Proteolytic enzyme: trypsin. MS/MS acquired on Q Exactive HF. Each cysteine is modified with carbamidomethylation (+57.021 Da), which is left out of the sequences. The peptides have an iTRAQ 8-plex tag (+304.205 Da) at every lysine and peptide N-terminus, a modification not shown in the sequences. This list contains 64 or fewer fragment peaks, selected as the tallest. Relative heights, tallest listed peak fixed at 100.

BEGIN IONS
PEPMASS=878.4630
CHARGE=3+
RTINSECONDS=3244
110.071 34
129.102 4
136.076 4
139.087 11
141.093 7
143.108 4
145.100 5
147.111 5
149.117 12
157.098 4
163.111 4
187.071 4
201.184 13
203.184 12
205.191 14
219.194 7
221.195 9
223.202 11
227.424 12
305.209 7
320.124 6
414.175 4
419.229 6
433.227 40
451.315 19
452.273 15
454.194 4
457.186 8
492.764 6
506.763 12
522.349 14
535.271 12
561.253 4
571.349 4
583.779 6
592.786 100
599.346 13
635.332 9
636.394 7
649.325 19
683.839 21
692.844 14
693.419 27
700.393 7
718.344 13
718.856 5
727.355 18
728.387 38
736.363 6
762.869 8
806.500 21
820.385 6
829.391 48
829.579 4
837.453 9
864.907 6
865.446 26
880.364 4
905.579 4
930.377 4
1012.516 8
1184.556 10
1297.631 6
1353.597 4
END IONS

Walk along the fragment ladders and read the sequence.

The precursor sits at m/z 878.4630 with charge 3+, so the neutral mass is 2632.367 Da.

y ions in order from the C-terminus, measured from water plus a proton (19.018):
y1 451.315: +432.297 = K(+304.21)
y2 522.349: +71.034 = A
y3 636.394: +114.045 = N
y4 693.419: +57.025 = G
y5 806.500: +113.081 = L/I
y6 905.579: +99.079 = V
Subtract the last y ion from the whole peptide (MH+): 1727.80 = residues left unassigned

Stepping through the b ions from the N-terminus, beginning from a proton (1.007):
b1 452.273: +451.266 = F with the terminal +304.21
b2 599.346: +147.073 = F
b3 728.387: +129.041 = E
b4 865.446: +137.059 = H
b5 1012.516: +147.070 = F
b7 1184.556: +172.040 = a gap, perhaps D + G
b8 1297.631: +113.075 = L/I

Between the cleavages of b 1297.631 and y 905.579, by the precursor mass: 431.17 = residues left unassigned

That gives FFEHF<172.040>L<431.17>VLGNAK; these steps do not settle the rest. Any L could be I.

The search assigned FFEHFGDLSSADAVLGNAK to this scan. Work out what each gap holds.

- GD: calculated 172.048, observed 172.040
- SSADA: calculated 431.165, observed 431.17
Its calculated mass is 2632.375 Da, and the precursor gives 2632.367.

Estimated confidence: secure, 99%
Labelled peaks:
y_1 451.32
y_2 522.35
y_3 636.39
y_4 693.42
y_5 806.50
y_6 905.58
b_1 452.27
b_2 599.35
b_3 728.39
b_4 865.45
b_4²⁺ 433.23
b_5 1012.52
b_5²⁺ 506.76
b_6²⁺ 535.27
b_7 1184.56
b_7²⁺ 592.79
b_8 1297.63
b_8²⁺ 649.33
b_9²⁺ 692.84
b_10²⁺ 736.36
b_12²⁺ 829.39
b_13²⁺ 864.91
b_7-H2O²⁺ 583.78
b_9-H2O²⁺ 683.84
b_10-H2O²⁺ 727.36
b_11-H2O²⁺ 762.87
b_12-H2O²⁺ 820.39
a_2 571.35
a_3 700.39
a_4 837.45
int(AD) 187.07
int(FGD) 320.12
int(FEH) 414.18
imm H 110.07
whole tag 305.21